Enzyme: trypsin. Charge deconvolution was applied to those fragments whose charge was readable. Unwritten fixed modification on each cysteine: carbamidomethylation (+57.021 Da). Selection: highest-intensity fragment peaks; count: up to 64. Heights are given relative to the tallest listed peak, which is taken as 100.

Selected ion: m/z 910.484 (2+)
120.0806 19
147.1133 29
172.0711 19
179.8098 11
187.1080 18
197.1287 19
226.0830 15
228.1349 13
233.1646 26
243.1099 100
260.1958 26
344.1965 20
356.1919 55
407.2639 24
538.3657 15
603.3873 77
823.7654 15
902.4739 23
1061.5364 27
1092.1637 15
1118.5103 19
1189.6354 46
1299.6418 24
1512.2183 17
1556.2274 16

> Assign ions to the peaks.
mz,ion
147.1133,y1 +K
260.1958,y2 +L
407.2639,y3 +F
603.3873,y5 +PV
1061.5364,y9
1189.6354,y10 +K
172.0711,b1 +[Carbamyl]-Q
243.1099,b2 +A
356.1919,b3 +L
1118.5103,b9
226.0830,b2-NH3
197.1287,int(VP)
344.1965,int(PVF)
120.0806,F immonium

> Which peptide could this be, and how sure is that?
[Carbamyl]-QALFQKEDDVPVFLK
Certainty: 0.90

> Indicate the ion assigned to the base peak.
The ion b2 gives the peak at m/z 243.1099; it corresponds to the first 2 residues (QA), charge 1+.

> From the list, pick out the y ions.
y1, y2, y3, y5, y9 and y10.